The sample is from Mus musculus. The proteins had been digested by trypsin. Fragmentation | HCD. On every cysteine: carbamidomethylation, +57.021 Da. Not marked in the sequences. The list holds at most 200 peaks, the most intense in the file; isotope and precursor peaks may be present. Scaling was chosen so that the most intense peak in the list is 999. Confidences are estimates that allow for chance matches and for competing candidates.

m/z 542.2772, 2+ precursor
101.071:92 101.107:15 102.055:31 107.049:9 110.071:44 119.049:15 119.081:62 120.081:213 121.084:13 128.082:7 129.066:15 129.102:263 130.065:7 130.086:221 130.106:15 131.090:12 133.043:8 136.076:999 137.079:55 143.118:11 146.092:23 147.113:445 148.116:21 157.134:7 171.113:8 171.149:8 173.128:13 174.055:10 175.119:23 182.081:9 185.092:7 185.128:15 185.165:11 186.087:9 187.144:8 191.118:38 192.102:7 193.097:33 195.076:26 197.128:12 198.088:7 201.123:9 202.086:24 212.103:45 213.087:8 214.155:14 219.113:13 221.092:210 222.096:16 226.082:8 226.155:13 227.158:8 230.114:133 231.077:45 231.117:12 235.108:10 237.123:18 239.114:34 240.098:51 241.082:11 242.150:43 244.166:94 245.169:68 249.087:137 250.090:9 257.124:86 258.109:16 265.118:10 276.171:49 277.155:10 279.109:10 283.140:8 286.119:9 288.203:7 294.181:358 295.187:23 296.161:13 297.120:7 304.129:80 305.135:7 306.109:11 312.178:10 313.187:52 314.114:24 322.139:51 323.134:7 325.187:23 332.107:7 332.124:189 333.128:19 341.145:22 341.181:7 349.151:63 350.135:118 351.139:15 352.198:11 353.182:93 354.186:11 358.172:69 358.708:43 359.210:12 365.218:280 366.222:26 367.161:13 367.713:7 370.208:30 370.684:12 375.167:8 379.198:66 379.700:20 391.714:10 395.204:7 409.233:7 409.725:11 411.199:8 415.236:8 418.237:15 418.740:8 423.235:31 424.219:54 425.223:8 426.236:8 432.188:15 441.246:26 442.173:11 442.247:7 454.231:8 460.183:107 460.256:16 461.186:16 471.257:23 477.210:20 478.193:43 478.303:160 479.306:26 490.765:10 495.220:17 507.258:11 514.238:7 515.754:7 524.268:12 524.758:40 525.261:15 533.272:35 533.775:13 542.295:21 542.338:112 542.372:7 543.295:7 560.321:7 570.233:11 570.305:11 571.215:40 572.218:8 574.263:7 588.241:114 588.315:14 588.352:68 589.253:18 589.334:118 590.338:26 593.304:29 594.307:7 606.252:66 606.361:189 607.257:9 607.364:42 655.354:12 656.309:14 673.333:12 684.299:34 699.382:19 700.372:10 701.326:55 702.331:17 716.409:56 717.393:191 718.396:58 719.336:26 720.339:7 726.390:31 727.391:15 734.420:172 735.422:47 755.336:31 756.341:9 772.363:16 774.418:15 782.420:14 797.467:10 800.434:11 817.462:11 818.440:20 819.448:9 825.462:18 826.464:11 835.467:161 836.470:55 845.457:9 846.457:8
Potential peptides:
1) [Formyl]-GYTQQLAFK - highly likely
Theoretical neutral mass: 1082.5397 Da | Precursor mass error: +0.2 ppm | Intensity explained: 73% | Bond coverage: 7 of 8 | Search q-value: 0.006 | Protein: Complement C3 (C3, P01027) | Species: Mus musculus
Matched peaks: immonium Q = 101.07; immonium K = 101.11; immonium F = 120.08; immonium F 13C = 121.08; y1-18 = 129.10; y1-17 = 130.09; y1-18 13C = 130.11; y1-17 13C = 131.09; immonium Y = 136.08; immonium Y 13C = 137.08; y1 = 147.11; y1 13C = 148.12; int. LA-28 = 157.13; int. LA = 185.13; int. AF-28 = 191.12; int. TQ-18 = 212.10; int. QL-28 = 214.16; int. AF = 219.11; a2 = 221.09; a2 13C = 222.10; int. TQ = 230.11; b2-18 = 231.08; int. TQ 13C = 231.12; int. YT-28 = 237.12; int. QL = 242.15; b2 = 249.09; b2 13C = 250.09; int. QQ = 257.12; int. YT = 265.12; y2-18 = 276.17; y2-17 = 277.16; y2 = 294.18; y2 13C = 295.19; int. QLA = 313.19; a3 = 322.14; b3-18 = 332.12; b3-18 13C = 333.13; b3 = 350.14; b3 13C = 351.14; int. TQQ = 358.17; y3 = 365.22; y3 13C = 366.22; y6^2 = 367.71; int. QQL = 370.21; y7-18^2 = 409.23; y7-17^2 = 409.73; y7^2 = 418.24; y7^2 13C = 418.74; int. QQLA = 441.25; int. QQLA 13C = 442.25; b4-18 = 460.18; int. QLAF = 460.26; b4-18 13C = 461.19; int. TQQL = 471.26; b4 = 478.19; y4 = 478.30; y4 13C = 479.31; y8-18^2 = 490.77; parent-18^2 = 533.27; parent-18^2 13C = 533.78; b5-18 = 588.24; y5-17 = 589.33; y5-17 13C = 590.34; b5 = 606.25; y5 = 606.36; b5 13C = 607.26; y5 13C = 607.36; b6-18 = 701.33; b6-18 13C = 702.33; y6-17 = 717.39; y6-17 13C = 718.40; b6 = 719.34; b6 13C = 720.34; y6 = 734.42; y6 13C = 735.42; b7-18 = 772.36; y7-18 = 817.46; y7-17 = 818.44; y7-17 13C = 819.45; y7 = 835.47; y7 13C = 836.47